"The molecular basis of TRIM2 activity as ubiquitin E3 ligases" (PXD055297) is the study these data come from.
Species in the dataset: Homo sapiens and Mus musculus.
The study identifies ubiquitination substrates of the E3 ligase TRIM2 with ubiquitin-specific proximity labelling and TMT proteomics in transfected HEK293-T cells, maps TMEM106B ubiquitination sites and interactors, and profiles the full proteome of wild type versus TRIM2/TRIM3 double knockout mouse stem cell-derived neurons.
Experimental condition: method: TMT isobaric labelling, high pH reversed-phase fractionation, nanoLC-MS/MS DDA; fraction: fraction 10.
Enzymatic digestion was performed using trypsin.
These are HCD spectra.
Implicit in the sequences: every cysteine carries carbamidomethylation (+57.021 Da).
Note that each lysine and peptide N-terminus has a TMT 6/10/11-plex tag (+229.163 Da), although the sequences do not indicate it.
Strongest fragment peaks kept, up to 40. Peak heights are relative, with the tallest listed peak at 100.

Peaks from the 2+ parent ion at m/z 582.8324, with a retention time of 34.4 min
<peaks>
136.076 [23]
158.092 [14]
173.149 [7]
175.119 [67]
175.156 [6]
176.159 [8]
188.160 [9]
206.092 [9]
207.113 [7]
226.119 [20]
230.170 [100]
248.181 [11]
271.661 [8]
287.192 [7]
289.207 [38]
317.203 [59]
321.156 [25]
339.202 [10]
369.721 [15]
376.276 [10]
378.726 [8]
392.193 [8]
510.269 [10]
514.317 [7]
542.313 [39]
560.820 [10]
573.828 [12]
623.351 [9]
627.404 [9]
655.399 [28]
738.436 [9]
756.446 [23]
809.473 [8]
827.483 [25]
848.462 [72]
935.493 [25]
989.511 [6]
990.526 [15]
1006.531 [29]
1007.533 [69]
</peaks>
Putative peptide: SPQLTAYR
Confidence: secure, 99%
Molecular formula: C49[13C]4H86N13[15N]O15; Precursor mass error: +0.1 ppm; Matched intensity: 70%; Cleavages seen: 6 of 7; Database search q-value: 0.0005; Stretches of unproven order: P2-Q3
Peak identities:
* 136.08 = Imm-Y
* 158.09 = y1-17
* 175.12 = y1
* 226.12 = internal PQ
* 230.17 = tag ion
* 289.21 = a1
* 317.20 = b1
* 321.16 = y2-17
* 339.20 = internal PQL
* 392.19 = y3-17
* 510.27 = y4
* 514.32 = a3
* 542.31 = b3
* 573.83 = parent-18^2
* 623.35 = y5
* 627.40 = a4
* 655.40 = b4
* 738.44 = b5-18
* 756.45 = b5
* 809.47 = b6-18
* 827.48 = b6
* 848.46 = y7